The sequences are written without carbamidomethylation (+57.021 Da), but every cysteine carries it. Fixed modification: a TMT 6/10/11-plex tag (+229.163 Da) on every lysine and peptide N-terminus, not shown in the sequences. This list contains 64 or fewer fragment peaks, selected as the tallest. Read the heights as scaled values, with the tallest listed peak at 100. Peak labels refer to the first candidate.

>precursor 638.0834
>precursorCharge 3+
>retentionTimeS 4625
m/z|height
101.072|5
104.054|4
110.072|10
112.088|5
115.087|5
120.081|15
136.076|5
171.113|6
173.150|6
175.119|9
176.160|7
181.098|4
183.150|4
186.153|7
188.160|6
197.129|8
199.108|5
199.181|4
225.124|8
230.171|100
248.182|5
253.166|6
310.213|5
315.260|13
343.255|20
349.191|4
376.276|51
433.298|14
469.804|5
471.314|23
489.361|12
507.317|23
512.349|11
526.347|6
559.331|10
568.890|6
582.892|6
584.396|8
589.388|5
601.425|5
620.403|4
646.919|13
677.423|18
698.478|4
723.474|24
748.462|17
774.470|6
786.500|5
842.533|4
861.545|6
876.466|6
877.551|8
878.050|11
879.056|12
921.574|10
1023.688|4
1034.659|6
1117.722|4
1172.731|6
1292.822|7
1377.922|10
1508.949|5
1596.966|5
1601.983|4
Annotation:
230.171 intact tag
376.276 y1
723.474 b4-NH3
471.314 b2
507.317 y2
343.255 b1
677.423 y4
748.462 y5
646.919 b10(2+)
315.260 a1
921.574 b6-NH3
584.396 b3
1292.822 b10
1172.731 y9
861.545 y6
582.892 b8(2+)
1034.659 b7-NH3
526.347 b7(2+)
171.113 internal GI
469.804 b6(2+)
199.108 internal PT
112.088 immonium R-NH3
101.072 immonium Q
181.098 internal PT-H2O
620.403 y3
104.054 immonium M
Peptide call: LQLRPTLIAGIMK
Probability: 99%
Modified residues: only the fixed ones
Precursor error: +9.1 ppm
Matched intensity: 60%
Cleavages seen: 11 of 12
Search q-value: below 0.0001
Species: Mus musculus
Residues whose order the peaks leave open: P5-T6

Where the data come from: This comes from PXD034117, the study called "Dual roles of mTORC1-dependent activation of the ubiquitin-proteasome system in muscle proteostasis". Sample species: Mus musculus. The sample: material: skeletal muscle. Peptides were generated by digestion with trypsin. The mass spectrometer used for acquisition was Q Exactive HF.